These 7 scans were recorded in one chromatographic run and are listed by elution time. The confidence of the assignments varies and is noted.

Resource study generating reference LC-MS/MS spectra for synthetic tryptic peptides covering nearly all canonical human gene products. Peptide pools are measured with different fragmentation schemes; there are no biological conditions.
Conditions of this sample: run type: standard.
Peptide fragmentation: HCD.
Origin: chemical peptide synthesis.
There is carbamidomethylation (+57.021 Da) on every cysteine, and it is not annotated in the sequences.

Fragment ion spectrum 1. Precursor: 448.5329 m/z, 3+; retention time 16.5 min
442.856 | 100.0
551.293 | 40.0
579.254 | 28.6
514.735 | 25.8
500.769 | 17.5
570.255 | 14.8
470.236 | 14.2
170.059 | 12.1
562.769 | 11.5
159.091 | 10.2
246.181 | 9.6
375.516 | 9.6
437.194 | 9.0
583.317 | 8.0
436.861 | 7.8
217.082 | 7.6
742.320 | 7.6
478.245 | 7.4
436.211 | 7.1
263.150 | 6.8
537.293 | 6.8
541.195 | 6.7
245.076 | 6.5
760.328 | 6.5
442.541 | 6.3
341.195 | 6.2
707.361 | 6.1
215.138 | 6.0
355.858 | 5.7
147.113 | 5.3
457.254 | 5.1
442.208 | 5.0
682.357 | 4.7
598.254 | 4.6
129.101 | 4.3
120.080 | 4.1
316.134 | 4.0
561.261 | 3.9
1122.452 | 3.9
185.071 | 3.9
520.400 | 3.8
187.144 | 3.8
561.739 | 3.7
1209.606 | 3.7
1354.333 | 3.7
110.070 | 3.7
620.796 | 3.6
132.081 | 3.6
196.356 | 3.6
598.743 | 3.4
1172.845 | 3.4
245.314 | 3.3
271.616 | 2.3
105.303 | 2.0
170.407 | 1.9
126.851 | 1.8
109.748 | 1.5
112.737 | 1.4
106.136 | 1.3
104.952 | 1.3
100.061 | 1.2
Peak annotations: 147.11 y1; 246.18 y2; 514.74 y9(2+); 579.25 y10(2+); 129.10 y1-18; 570.26 y10-18(2+); 541.20 b9-17(2+); 442.86 precursor-17(3+); 217.08 internal ES; 110.07 Imm-H; 159.09 Imm-W
Potential peptides: {"WESQDHGEEVK": 0.90}
PTMs: none
Chemical formula: C57H82N16O22
Theoretical neutral mass: 1342.5790 Da
Backbone bonds with an ion: 4 of 10

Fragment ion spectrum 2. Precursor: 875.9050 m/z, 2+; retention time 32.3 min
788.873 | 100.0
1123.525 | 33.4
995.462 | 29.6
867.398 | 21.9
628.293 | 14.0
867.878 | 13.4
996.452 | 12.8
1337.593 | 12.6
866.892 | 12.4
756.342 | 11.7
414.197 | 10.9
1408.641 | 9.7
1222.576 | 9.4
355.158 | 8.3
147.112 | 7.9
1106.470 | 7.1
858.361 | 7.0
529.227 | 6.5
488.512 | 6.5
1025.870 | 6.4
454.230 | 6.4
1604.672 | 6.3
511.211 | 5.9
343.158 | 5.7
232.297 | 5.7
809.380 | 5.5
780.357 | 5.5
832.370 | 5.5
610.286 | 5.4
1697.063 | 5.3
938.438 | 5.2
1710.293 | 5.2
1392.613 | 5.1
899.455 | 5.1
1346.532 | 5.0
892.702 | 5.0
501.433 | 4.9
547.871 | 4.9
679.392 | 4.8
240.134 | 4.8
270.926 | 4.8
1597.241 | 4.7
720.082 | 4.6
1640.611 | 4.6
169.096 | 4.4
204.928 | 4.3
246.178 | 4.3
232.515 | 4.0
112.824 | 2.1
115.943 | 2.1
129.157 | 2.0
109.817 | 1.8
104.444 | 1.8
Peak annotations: 147.11 y1; 246.18 y2; 938.44 y8; 995.46 y9; 1123.53 y10; 1222.58 y11; 1337.59 y12; 1408.64 y13; 788.87 y15(2+); 343.16 b4; 414.20 b5; 529.23 b6; 628.29 b7; 756.34 b8; 1604.67 b16; 780.36 y15-17(2+); 511.21 b6-18; 610.29 b7-18; 1346.53 b13-17; 866.89 precursor-18(2+); 867.40 precursor-17(2+); 169.10 internal PA; 240.13 internal PAA; 355.16 internal PAAD; 454.23 internal PAADV
Potential peptides: {"SSPAADVQGENFCAAVK": 0.99}
PTMs: only the fixed ones
Chemical formula: C73H115N21O27S
Theoretical neutral mass: 1749.7992 Da
Backbone bonds with an ion: 9 of 16

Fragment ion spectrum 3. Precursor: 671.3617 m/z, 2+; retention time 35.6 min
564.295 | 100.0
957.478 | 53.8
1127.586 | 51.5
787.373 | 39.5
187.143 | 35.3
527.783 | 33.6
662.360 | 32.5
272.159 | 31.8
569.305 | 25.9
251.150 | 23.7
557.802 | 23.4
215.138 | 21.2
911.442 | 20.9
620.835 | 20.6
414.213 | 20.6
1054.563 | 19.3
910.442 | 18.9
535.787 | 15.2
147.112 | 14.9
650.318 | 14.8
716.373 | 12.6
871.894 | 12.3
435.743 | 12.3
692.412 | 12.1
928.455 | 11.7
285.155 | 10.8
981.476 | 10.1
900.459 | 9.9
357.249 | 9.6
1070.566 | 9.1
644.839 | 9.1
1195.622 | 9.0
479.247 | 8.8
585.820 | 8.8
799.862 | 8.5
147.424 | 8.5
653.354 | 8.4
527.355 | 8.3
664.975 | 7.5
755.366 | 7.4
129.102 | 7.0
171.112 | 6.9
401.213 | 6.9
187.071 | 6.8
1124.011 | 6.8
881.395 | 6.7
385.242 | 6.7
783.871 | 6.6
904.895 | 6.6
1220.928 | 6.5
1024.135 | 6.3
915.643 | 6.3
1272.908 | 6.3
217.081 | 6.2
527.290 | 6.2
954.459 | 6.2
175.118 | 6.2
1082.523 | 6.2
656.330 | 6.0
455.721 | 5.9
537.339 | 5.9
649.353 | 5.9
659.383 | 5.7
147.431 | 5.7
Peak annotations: 147.11 y1; 650.32 y5; 787.37 y6; 900.46 y7; 957.48 y8; 479.25 y8(2+); 1070.57 y9; 535.79 y9(2+); 1127.59 y10; 564.30 y10(2+); 620.84 y11(2+); 215.14 b2; 272.16 b3; 385.24 b4; 692.41 b7; 981.48 b9; 1082.52 b10; 1195.62 b11; 129.10 y1-18; 537.34 b6-18; 187.14 a2; 357.25 a4; 662.36 precursor-18(2+); 171.11 internal LG; 251.15 internal IH
Potential peptides: {"TLGLGIHCETLK": 0.99}
PTMs: only the fixed ones
Chemical formula: C58H100N16O18S
Theoretical neutral mass: 1340.7122 Da
Backbone bonds with an ion: 10 of 11

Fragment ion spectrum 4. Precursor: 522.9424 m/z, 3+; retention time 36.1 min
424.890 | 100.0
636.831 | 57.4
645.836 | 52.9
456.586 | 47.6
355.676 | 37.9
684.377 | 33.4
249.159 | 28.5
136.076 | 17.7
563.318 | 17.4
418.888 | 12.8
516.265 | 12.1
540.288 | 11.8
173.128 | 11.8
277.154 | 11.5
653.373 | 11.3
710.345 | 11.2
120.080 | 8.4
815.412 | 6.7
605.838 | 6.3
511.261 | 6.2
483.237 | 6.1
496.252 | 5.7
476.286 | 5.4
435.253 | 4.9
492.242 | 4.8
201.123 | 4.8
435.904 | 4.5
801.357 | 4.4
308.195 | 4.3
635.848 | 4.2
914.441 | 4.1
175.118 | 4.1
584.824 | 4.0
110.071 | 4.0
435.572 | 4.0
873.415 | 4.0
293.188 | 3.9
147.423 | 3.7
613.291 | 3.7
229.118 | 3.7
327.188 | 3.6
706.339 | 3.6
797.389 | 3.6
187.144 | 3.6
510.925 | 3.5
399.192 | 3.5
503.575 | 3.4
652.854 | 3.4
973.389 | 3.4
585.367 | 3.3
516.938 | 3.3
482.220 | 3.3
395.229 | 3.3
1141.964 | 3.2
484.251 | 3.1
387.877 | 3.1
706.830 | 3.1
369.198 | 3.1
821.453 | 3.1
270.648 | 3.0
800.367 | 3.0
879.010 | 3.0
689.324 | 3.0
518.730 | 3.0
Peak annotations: 175.12 y1; 492.24 y9(2+); 645.84 y12(2+); 277.15 b2; 484.25 y4-18; 613.29 y5-18; 710.35 y6-18; 355.68 y6-18(2+); 797.39 y7-18; 399.19 y7-18(2+); 483.24 y9-18(2+); 636.83 y12-18(2+); 821.45 b8-18; 249.16 a2; 516.94 precursor-18(3+); 308.20 internal LPP; 476.29 internal PPLPA; 563.32 internal PPLPAS; 136.08 Imm-Y
Potential peptides: {"YLPPLPASPETPER": 0.60, "anything else": 0.40}

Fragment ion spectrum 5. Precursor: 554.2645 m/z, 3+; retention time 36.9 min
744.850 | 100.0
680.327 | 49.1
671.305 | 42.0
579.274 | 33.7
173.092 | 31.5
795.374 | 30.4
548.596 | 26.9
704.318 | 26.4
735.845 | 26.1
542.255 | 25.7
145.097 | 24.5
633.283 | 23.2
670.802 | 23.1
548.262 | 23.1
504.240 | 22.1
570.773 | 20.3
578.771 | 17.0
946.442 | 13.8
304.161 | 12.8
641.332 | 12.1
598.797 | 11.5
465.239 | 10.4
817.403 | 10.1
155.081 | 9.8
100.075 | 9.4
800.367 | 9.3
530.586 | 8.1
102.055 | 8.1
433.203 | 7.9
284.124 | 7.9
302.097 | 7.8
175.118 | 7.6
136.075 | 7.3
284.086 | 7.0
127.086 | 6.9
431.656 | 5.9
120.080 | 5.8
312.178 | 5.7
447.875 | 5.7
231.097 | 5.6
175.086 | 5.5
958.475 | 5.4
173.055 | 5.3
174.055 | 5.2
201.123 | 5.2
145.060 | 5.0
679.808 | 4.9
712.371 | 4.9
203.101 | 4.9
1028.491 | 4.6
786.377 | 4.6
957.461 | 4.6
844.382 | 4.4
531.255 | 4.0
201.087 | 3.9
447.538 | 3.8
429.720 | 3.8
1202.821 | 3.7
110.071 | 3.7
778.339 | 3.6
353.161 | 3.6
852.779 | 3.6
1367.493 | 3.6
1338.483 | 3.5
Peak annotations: 175.12 y1; 304.16 y2; 433.20 y3; 504.24 y4; 633.28 y5; 704.32 y6; 817.40 y7; 946.44 y8; 542.26 y9(2+); 598.80 y10(2+); 680.33 y11(2+); 744.85 y12(2+); 795.37 y13(2+); 530.59 y13(3+); 173.09 b2; 844.38 b7; 957.46 b8; 579.27 b10(2+); 735.85 y12-18(2+); 155.08 b2-18; 284.12 b3-18; 145.10 a2; 548.26 precursor-18(3+); 201.09 internal AE; 203.10 internal TE-28; 231.10 internal TE; 102.06 Imm-E; 110.07 Imm-H; 136.08 Imm-Y; 548.60 precursor-18(3+) iso1
Potential peptides: {"ATEYLHELAEAEER": 0.99}
PTMs: none
Chemical formula: C71H109N19O27
Theoretical neutral mass: 1659.7740 Da
Backbone bonds with an ion: 13 of 13

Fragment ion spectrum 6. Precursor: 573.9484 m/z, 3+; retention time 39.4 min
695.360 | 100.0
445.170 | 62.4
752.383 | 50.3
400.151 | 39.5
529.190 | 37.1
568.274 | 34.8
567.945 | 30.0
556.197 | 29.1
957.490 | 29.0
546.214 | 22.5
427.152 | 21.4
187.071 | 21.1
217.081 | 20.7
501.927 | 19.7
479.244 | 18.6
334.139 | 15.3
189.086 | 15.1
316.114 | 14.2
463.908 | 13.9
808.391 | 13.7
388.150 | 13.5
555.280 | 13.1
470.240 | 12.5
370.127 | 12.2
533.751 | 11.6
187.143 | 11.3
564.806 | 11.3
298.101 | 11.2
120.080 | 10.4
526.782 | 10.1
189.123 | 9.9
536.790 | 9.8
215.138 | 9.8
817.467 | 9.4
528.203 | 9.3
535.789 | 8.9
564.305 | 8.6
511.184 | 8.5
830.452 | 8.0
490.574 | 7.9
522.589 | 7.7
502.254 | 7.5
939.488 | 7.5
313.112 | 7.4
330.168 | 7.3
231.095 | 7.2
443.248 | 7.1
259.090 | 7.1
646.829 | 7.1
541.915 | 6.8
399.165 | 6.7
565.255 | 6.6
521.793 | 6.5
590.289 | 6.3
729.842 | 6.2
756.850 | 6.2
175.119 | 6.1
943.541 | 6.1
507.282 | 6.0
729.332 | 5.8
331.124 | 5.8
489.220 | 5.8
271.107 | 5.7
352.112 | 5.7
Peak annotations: 175.12 y1; 533.75 y8(2+); 590.29 y9(2+); 646.83 y10(2+); 695.36 y11(2+); 463.91 y11(3+); 752.38 y12(2+); 501.93 y12(3+); 217.08 b2; 331.12 b3; 313.11 b3-18; 189.09 a2; 567.95 precursor-18(3+); 568.27 precursor-17(3+); 120.08 Imm-F
Potential peptides: {"DTNPIIFHDTEYVR": 0.90}
PTMs: none
Chemical formula: C77H114N20O25
Theoretical neutral mass: 1718.8264 Da
Backbone bonds with an ion: 6 of 13

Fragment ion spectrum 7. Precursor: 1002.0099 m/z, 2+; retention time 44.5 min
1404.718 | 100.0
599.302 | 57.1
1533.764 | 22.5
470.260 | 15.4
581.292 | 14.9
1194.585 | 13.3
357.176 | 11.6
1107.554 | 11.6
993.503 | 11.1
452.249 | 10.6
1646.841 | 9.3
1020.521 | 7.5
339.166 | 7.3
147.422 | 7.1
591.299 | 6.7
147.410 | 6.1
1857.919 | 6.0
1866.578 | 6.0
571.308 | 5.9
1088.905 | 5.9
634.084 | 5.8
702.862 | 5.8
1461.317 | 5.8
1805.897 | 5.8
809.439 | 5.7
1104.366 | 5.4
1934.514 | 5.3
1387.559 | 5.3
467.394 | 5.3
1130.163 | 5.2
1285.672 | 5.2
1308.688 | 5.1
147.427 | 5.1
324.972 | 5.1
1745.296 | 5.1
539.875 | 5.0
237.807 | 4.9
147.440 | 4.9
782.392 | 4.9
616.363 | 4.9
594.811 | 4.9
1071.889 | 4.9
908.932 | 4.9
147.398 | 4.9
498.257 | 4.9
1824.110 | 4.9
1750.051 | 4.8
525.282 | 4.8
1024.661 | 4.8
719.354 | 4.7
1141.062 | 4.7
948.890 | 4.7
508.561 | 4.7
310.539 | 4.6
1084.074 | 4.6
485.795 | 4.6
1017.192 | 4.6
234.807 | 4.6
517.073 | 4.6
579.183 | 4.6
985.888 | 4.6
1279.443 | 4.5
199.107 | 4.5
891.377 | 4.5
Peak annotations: 591.30 y5; 719.35 y6; 1020.52 y9; 1107.55 y10; 1194.59 y11; 1404.72 y13; 702.86 y13(2+); 1533.76 y14; 1646.84 y15; 199.11 b2; 357.18 b4; 470.26 b5; 599.30 b6; 809.44 b8; 339.17 b4-18; 452.25 b5-18; 581.29 b6-18; 571.31 a6; 993.50 precursor-17(2+); 498.26 internal PSALE
Potential peptides: {"TPSALEPLSSSTLQDSLEK": 0.99}
PTMs: none
Chemical formula: C85H143N21O34
Theoretical neutral mass: 2002.0106 Da
Backbone bonds with an ion: 9 of 18